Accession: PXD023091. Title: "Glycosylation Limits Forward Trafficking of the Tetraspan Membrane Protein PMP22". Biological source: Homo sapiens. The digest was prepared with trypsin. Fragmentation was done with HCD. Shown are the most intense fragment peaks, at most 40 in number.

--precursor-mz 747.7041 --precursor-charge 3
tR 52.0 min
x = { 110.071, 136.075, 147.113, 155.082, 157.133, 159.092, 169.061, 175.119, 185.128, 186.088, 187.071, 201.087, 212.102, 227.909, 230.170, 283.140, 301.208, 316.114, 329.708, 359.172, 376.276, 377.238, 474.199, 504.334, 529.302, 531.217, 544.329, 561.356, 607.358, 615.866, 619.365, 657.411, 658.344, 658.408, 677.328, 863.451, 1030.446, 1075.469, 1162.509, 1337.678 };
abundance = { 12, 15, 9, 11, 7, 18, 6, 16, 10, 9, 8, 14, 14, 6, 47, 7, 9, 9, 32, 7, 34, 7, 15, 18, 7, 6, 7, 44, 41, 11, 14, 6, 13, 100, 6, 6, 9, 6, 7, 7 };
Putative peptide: LAEDAPNFDGPAAEGQPGQK[TMT6plex]
Confidence in the match: good, 90%
Other candidates: none close
Mods: a TMT 6/10/11-plex tag on K20; Theoretical neutral mass: 2240.0912 Da; Precursor error: -0.3 ppm; Protein's organism: Homo sapiens; Precursor neutral mass: 2240.090 Da
Labelled peaks:
m/z 155.082: int GP
m/z 157.133: a2
m/z 185.128: b2
m/z 186.088: int GQ
m/z 187.071: int DA
m/z 201.087: int AE
m/z 212.102: int PN
m/z 230.170: cleaved tag
m/z 283.140: int APN
m/z 316.114: int AED
m/z 329.708: y4^2+
m/z 359.172: int PNF
m/z 376.276: y1
m/z 474.199: int PNFD
m/z 504.334: y2
m/z 531.217: int PNFDG
m/z 544.329: y3-17
m/z 561.356: y3
m/z 658.408: y4
m/z 1030.446: b10